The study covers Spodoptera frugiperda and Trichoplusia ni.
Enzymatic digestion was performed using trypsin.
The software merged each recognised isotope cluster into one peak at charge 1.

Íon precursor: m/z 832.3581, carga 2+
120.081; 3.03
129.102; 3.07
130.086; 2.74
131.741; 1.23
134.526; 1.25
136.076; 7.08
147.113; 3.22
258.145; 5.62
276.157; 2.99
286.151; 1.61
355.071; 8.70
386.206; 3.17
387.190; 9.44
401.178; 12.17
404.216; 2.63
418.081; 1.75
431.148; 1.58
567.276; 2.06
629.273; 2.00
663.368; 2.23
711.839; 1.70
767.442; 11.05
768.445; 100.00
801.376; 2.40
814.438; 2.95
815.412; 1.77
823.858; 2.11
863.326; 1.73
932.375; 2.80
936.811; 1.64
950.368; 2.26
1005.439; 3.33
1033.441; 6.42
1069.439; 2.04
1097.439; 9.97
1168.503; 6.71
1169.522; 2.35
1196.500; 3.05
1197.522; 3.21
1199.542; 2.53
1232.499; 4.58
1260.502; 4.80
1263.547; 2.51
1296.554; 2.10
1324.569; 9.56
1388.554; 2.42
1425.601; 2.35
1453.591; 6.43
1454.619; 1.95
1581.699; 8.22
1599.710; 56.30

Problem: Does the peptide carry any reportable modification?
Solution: Yes: oxidation on M7.

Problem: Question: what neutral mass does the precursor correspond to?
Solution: It comes to 1662.702 Da, via (m/z − 1.00728) × 2.

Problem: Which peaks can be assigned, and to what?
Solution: 120.081 -> Imm-F, 129.102 -> y1-H2O, 130.086 -> y1-NH3, 136.076 -> Imm-Y, 147.113 -> y1, 258.145 -> y2-H2O, 276.157 -> y2, 286.151 -> b2, 386.206 -> y3-H2O, 387.190 -> y3-NH3, 401.178 -> b3, 404.216 -> y3, 567.276 -> y4, 629.273 -> b5, 801.376 -> y6, 823.858 -> prec-NH3^2, 863.326 -> b7, 932.375 -> b8-H2O, 950.368 -> b8, 1033.441 -> b9-CH4SO, 1069.439 -> a9, 1097.439 -> b9, 1196.500 -> b10-CH4SO, 1199.542 -> y10-CH4SO, 1232.499 -> a10, 1260.502 -> b10, 1263.547 -> y10, 1324.569 -> b11-CH4SO, 1388.554 -> b11

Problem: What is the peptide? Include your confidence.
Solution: ERDPMSM[Oxidation]SFYQEK - 90%; or ERDPM[Oxidation]SMSFYQEK - 5%

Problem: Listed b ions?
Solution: b2, b3, b5, b7, b8, b9, b10 and b11.

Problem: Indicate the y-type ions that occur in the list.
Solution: y1, y2, y3, y4, y6 and y10.

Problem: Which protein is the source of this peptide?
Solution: Mediator of DNA damage checkpoint protein 1 (LOC118266838, A0A9R0E560, Spodoptera frugiperda), residues 723 to 735 (shared; other genes: 2).

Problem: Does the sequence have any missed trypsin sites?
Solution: Yes, 1; the enzyme did not cut after R2.